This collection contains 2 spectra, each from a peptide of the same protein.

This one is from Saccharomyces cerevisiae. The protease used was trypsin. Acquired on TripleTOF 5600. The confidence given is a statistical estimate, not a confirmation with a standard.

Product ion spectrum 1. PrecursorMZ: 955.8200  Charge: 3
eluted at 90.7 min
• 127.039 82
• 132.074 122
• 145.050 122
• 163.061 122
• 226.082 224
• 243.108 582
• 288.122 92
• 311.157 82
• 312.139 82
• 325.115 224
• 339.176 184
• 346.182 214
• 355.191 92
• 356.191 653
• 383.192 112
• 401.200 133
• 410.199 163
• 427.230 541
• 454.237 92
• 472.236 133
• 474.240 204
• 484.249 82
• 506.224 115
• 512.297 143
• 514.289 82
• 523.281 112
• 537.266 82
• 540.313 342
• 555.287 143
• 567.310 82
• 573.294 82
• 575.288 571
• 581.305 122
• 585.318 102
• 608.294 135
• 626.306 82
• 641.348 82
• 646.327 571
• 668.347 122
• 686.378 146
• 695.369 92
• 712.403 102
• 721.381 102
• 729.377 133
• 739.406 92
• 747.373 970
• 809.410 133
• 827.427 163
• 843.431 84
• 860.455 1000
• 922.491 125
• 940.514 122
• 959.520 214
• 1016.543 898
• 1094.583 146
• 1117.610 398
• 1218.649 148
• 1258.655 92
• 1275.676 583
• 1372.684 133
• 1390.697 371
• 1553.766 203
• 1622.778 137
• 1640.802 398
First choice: NQIAITADITALSYDGTTGVLTATQGNR (firm)
Fragment ions:
• 127.039 82 [?]
• 132.074 122 [?]
• 145.050 122 [?]
• 163.061 122 [?]
• 226.082 224 [b2-NH3]
• 243.108 582 [b2]
• 288.122 92 [internal-TAD]
• 311.157 82 [?]
• 312.139 82 [?]
• 325.115 224 [?]
• 339.176 184 [?]
• 346.182 214 [y3]
• 355.191 92 [?]
• 356.191 653 [b3]
• 383.192 112 [?]
• 401.200 133 [internal-ITAD]
• 410.199 163 [b4-NH3]
• 427.230 541 [b4]
• 454.237 92 [?]
• 472.236 133 [?]
• 474.240 204 [y4]
• 484.249 82 [?]
• 506.224 115 [?]
• 512.297 143 [?]
• 514.289 82 [?]
• 523.281 112 [b5-NH3]
• 537.266 82 [?]
• 540.313 342 [b5]
• 555.287 143 [?]
• 567.310 82 [?]
• 573.294 82 [?]
• 575.288 571 [y5]
• 581.305 122 [?]
• 585.318 102 [?]
• 608.294 135 [?]
• 626.306 82 [?]
• 641.348 82 [?]
• 646.327 571 [y6]
• 668.347 122 [?]
• 686.378 146 [?]
• 695.369 92 [b7-NH3]
• 712.403 102 [b7]
• 721.381 102 [?]
• 729.377 133 [y7-H2O]
• 739.406 92 [?]
• 747.373 970 [y7]
• 809.410 133 [b8-H2O]
• 827.427 163 [b8]
• 843.431 84 [y8-NH3]
• 860.455 1000 [y8]
• 922.491 125 [b9-H2O]
• 940.514 122 [b9]
• 959.520 214 [y9]
• 1016.543 898 [y10]
• 1094.583 146 [b11-H2O]
• 1117.610 398 [y11]
• 1218.649 148 [y12]
• 1258.655 92 [y13-NH3]
• 1275.676 583 [y13]
• 1372.684 133 [y14-H2O]
• 1390.697 371 [y14]
• 1553.766 203 [y15]
• 1622.778 137 [y16-H2O]
• 1640.802 398 [y16]

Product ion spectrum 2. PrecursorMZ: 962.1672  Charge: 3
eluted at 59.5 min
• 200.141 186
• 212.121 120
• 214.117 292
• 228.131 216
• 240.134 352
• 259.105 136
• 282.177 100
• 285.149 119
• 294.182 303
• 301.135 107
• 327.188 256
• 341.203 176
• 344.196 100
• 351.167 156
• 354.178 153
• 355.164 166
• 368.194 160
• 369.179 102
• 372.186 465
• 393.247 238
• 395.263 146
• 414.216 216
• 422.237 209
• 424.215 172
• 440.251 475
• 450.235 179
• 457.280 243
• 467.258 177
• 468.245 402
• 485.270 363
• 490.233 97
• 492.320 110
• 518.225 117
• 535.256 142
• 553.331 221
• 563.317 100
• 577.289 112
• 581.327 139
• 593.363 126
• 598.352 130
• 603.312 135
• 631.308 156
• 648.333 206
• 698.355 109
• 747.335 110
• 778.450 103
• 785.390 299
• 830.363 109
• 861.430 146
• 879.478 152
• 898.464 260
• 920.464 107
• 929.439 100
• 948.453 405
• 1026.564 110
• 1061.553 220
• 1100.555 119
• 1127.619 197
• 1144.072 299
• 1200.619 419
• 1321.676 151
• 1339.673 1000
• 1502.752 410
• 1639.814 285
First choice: GTVNIISGNLYLHYPDTFTGQTVVFK (firm)
Fragment ions:
• 200.141 186 [?]
• 212.121 120 [?]
• 214.117 292 [internal-VN]
• 228.131 216 [?]
• 240.134 352 [b3-H2O]
• 259.105 136 [internal-SGN]
• 282.177 100 [?]
• 285.149 119 [?]
• 294.182 303 [y2]
• 301.135 107 [?]
• 327.188 256 [?]
• 341.203 176 [?]
• 344.196 100 [?]
• 351.167 156 [?]
• 354.178 153 [b4-H2O]
• 355.164 166 [b4-NH3]
• 368.194 160 [?]
• 369.179 102 [?]
• 372.186 465 [b4]
• 393.247 238 [y3]
• 395.263 146 [?]
• 414.216 216 [internal-YLH]
• 422.237 209 [?]
• 424.215 172 [?]
• 440.251 475 [y8^2]
• 450.235 179 [?]
• 457.280 243 [a5]
• 467.258 177 [b5-H2O]
• 468.245 402 [b5-NH3]
• 485.270 363 [b5]
• 490.233 97 [?]
• 492.320 110 [y4]
• 518.225 117 [?]
• 535.256 142 [?]
• 553.331 221 [?]
• 563.317 100 [?]
• 577.289 112 [?]
• 581.327 139 [b6-NH3]
• 593.363 126 [y5]
• 598.352 130 [b6]
• 603.312 135 [?]
• 631.308 156 [?]
• 648.333 206 [?]
• 698.355 109 [?]
• 747.335 110 [?]
• 778.450 103 [y7]
• 785.390 299 [?]
• 830.363 109 [?]
• 861.430 146 [?]
• 879.478 152 [y8]
• 898.464 260 [?]
• 920.464 107 [?]
• 929.439 100 [?]
• 948.453 405 [?]
• 1026.564 110 [y9]
• 1061.553 220 [?]
• 1100.555 119 [y19^2]
• 1127.619 197 [y10]
• 1144.072 299 [y20^2]
• 1200.619 419 [y21^2]
• 1321.676 151 [y12-H2O]
• 1339.673 1000 [y12]
• 1502.752 410 [y13]
• 1639.814 285 [y14]

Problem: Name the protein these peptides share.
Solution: Secreted protein CSS1 (CSS1, P40442).

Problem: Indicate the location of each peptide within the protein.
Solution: GTVNIISGNLYLHYPDTFTGQTVVFK (482-507), NQIAITADITALSYDGTTGVLTATQGNR (533-560).

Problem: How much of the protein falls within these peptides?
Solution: Sequence coverage is 5% (54 of 995 residues).